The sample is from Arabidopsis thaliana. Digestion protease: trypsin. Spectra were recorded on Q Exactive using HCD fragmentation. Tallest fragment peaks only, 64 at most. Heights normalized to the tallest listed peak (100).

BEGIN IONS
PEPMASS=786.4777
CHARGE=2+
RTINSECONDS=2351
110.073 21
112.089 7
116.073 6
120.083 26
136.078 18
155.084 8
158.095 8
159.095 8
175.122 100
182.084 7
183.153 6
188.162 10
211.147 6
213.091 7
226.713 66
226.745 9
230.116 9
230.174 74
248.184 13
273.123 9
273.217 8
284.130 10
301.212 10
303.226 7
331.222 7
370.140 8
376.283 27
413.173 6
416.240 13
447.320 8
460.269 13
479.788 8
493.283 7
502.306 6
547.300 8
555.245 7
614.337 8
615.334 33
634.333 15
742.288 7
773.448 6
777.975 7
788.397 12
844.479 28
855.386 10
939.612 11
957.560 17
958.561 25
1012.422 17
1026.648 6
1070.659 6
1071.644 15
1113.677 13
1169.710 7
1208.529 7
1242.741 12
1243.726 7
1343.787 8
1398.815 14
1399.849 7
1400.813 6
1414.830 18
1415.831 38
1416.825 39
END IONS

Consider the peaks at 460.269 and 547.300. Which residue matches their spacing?
Delta = 87.031; match: serine (S) (residue mass 87.032).

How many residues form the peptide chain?
Residue count: 12.

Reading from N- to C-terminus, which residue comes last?
R = arginine.

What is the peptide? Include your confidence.
(+229.16)-TESSPLLLVIDR [99%]

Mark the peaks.
y1 +R (175.122), y4 +VID (502.306), b1 +(+229.16)-T (331.222), b2 +E (460.269), b3 +S (547.300), b4 +S (634.333), b6 +PL (844.479), b7 +L (957.560), b8 +L (1070.659), b9 +V (1169.710), y1-NH3 (158.095), y2-NH3 (273.123), a1 (303.226), parent-NH3²⁺ (777.975), imm. R-NH3 (112.089), tag ion (230.174)